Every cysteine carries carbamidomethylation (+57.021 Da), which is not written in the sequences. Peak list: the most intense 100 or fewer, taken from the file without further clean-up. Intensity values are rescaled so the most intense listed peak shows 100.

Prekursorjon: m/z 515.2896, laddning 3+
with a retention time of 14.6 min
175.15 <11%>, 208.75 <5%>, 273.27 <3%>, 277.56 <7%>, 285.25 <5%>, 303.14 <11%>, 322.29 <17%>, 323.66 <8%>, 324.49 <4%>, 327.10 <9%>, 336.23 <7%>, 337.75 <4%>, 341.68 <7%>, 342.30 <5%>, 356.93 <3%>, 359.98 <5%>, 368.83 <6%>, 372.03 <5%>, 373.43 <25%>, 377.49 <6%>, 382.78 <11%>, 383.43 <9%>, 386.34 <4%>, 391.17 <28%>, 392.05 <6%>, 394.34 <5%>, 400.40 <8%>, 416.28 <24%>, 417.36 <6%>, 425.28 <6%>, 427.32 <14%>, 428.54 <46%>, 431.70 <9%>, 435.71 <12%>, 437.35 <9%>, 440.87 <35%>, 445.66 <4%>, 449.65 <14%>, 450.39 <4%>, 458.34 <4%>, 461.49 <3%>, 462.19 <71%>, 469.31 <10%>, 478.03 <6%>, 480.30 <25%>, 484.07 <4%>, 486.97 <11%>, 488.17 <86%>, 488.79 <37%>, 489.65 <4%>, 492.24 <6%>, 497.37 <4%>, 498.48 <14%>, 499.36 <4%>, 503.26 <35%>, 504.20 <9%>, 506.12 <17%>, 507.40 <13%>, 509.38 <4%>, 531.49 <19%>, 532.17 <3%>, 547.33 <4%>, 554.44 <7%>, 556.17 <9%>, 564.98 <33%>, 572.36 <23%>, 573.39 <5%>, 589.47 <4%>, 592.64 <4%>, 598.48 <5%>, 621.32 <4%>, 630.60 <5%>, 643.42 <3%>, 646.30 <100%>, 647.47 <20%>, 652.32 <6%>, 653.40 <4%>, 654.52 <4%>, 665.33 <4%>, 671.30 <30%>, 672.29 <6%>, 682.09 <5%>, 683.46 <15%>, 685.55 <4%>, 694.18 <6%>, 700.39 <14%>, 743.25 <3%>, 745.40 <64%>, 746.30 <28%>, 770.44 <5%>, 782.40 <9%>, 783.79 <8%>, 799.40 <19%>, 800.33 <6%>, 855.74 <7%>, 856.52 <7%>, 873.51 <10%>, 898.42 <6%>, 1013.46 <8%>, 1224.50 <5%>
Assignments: 175.15 y1 +R | 303.14 y2 +K | 416.28 y3 +I | 646.30 y5 +DD | 323.66 y5(2+) | 745.40 y6 +V | 373.43 y6(2+) | 873.51 y7 +Q | 437.35 y7(2+) | 486.97 y8(2+) +V | 342.30 b3 +RKG | 572.36 b5 +TE | 671.30 b6 +V | 336.23 b6(2+) | 799.40 b7 +Q | 400.40 b7(2+) | 898.42 b8 +V | 449.65 b8(2+) | 1013.46 b9 +D | 507.40 b9(2+) | 564.98 b10(2+) +D | 425.28 b4-H2O | 782.40 b7-NH3 | 391.17 b7-H2O(2+) | 440.87 b8-H2O(2+) | 498.48 b9-H2O(2+) | 417.36 y3 M+1 | 573.39 b5 M+1 | 647.47 y5 M+1 | 672.29 b6 M+1 | 746.30 y6 M+1 | 800.33 b7 M+1
Best hit: RKGTEVQVDDIKR (confidence 0.99)
PTMs: none
Monoisotopic mass: 1542.8478 Da
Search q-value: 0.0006
From protein: RuvB-like 2 (RUVBL2, Q9Y230)
Organism: Homo sapiens
Residues whose order the peaks leave open: R1-G3, T4-E5

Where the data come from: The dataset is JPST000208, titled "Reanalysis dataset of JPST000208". Species of origin: Homo sapiens. Sample details: material: cultured cells; health: colorectal cancer; mixed cell lines: SW480 (non-metastatic) and SW620 (metastatic). Protease: trypsin. For these measurements the instrument was LTQ Orbitrap Velos. Fragment masses are of low resolution, good to about 0.5 m/z.